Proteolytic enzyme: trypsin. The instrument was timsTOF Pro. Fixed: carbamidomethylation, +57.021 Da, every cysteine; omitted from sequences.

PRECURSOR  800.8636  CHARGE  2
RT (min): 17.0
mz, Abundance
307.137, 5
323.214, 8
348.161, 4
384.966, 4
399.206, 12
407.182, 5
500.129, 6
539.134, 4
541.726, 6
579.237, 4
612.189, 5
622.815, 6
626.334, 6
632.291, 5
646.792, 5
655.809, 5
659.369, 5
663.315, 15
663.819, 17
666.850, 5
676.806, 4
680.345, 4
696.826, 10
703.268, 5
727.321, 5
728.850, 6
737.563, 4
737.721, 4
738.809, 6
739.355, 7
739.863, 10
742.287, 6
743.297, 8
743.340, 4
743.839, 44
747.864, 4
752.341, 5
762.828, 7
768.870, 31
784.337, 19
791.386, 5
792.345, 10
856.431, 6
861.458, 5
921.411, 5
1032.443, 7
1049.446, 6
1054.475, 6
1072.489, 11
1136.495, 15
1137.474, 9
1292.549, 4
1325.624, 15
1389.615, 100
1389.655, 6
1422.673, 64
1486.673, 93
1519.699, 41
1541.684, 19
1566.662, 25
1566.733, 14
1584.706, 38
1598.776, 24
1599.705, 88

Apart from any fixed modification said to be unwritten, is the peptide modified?
Yes, oxidation on M8 and oxidation on M9.

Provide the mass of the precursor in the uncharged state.
Computed: 1599.713 Da. Method: (m/z − 1.00728) × 2.

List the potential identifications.
NPPGVSEM(ox)M(ox)NLSHR
How sure: 0.99
Other candidates: none

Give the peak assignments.
b4-18 = 348.161; y3 = 399.206; y5 = 626.334; y11(2+) = 646.792; b7-18 = 663.315; y13(2+) = 743.839; parent-17(2+) = 792.345; y8 = 1049.446; y9 = 1136.495; y11 = 1292.549; y12-64 = 1325.624; y12 = 1389.615; y13-64 = 1422.673; y13 = 1486.673

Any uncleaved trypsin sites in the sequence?
No missed cleavages.